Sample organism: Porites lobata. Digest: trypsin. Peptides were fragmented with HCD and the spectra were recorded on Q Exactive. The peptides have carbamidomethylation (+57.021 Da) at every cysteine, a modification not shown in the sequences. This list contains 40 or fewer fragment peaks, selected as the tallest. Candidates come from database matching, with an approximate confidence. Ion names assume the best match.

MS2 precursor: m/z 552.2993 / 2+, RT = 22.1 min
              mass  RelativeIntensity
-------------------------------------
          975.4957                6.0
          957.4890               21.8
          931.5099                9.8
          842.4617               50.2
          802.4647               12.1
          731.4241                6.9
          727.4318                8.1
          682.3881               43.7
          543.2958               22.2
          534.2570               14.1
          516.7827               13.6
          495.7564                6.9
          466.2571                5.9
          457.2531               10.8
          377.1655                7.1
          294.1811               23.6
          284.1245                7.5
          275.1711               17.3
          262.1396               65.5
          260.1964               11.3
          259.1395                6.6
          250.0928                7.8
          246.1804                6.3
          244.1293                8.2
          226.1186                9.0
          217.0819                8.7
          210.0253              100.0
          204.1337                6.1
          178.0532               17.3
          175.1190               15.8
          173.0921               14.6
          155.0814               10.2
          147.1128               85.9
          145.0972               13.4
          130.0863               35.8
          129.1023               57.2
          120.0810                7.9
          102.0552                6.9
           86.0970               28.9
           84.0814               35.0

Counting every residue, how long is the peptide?
It contains 10 residues.

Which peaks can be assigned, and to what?
  147.11 y1
  246.18 y2
  731.42 y6
  802.46 y7
  931.51 y8
  466.26 y8^2
  516.78 y9^2
  173.09 b2
  957.49 b9
  129.10 y1-H2O
  130.09 y1-NH3
  457.25 y8-H2O^2
  155.08 b2-H2O
  284.12 b3-H2O
  145.10 a2
  543.30 precursor-H2O^2
  84.08 immonium K-NH3
  86.10 immonium L/I
  102.06 immonium E

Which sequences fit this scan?
ATEAKDELVK, 99%

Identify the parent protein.
ADP-ribosylation factor (PLOB_00028440, A0ABN8NU35), residues 100 to 109.

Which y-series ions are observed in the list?
y1, y2, y6, y7, y8 and y9.

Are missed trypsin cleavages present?
Yes; the enzyme missed 1, after K5.

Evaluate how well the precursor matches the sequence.
m/z calculated: 552.3008. Resulting error: -2.7 ppm.